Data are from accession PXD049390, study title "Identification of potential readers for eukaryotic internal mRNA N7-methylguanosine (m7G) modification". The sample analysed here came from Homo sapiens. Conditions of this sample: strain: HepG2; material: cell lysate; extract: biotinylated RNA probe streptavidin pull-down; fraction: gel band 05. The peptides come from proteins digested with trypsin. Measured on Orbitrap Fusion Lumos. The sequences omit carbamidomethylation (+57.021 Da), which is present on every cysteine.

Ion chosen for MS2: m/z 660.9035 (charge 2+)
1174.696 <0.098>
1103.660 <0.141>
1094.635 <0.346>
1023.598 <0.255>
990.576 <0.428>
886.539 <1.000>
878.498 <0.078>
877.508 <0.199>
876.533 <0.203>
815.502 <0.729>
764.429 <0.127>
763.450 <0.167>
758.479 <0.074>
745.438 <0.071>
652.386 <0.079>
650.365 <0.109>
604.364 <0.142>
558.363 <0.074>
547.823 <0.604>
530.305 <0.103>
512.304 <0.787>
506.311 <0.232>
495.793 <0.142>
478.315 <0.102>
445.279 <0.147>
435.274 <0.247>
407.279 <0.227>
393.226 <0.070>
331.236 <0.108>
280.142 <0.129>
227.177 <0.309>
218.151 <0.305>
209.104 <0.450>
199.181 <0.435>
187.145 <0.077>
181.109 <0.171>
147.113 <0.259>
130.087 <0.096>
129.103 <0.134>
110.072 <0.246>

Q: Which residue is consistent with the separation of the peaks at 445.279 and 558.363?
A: The interval measures 113.084 and matches leucine or isoleucine (L/I), residue mass 113.084.

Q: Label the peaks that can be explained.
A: 147.113 (y1), 218.151 (y2), 331.236 (y3), 445.279 (y4), 558.363 (y5), 758.479 (y7), 815.502 (y8), 886.539 (y9), 1023.598 (y10), 512.304 (y10²⁺), 1094.635 (y11), 547.823 (y11²⁺), 604.364 (y12²⁺), 227.177 (b2), 435.274 (b4), 506.311 (b5), 650.365 (b7), 763.450 (b8), 876.533 (b9), 990.576 (b10), 495.793 (b10²⁺), 1103.660 (b11), 1174.696 (b12), 129.103 (y1-H2O), 130.087 (y1-NH3), 745.438 (b8-H2O), 199.181 (a2), 407.279 (a4), 478.315 (a5), 652.386 (p-NH3²⁺), 181.109 (int(AH-CO)), 209.104 (int(AH)), 280.142 (int(AHA)), 393.226 (int(IAHA)), 110.072 (imm(H))

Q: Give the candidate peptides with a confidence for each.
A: LIAHAGSLLNLAK - secure, 99%